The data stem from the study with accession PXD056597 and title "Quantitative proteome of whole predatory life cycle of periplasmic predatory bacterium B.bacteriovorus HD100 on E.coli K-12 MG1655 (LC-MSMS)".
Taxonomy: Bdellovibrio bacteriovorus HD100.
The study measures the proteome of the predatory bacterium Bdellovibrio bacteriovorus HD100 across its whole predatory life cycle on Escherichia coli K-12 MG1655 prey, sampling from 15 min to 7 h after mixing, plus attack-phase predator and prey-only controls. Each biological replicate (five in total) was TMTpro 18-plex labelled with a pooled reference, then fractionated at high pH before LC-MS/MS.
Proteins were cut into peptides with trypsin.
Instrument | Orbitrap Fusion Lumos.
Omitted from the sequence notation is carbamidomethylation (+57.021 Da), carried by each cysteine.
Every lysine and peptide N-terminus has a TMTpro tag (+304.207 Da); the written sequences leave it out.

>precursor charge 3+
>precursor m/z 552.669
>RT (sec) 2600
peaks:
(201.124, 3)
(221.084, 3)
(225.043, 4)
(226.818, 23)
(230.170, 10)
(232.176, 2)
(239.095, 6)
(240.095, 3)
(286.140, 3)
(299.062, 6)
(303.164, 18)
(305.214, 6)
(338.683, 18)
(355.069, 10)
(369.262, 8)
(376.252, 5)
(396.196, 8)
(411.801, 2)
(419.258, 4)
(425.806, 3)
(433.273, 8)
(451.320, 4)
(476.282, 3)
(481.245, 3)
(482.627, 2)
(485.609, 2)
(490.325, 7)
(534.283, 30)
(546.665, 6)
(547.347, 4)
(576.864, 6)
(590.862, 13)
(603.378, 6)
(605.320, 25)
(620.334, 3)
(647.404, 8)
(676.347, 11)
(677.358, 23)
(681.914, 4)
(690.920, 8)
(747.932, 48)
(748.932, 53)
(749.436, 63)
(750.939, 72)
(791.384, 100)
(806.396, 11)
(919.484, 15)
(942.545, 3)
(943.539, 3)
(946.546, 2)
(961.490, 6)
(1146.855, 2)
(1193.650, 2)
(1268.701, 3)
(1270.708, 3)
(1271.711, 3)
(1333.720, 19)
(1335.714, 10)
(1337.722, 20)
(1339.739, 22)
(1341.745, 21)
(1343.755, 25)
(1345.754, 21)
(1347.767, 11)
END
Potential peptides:
  KIEGGSLSTR (confidence 0.90)
Modified residues: only the fixed ones
Chemical formula: C59[13C]14H128N16[15N]4O22
Cleavages seen: 8 of 9
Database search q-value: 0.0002
From protein: histidine kinase (ragB, Q6MHZ1)
Organism: Bdellovibrio bacteriovorus
Annotation: cleaved tag 305.214, b1(2+) 369.262, b2(2+) 425.806, y4 476.282, b3(2+) 490.325, parent-18(3+) 546.665, b5(2+) 547.347, b6(2+) 590.862, y6 620.334, b7(2+) 647.404, y7 677.358, b8-18(2+) 681.914, b8(2+) 690.920, y8 806.396, y9 919.484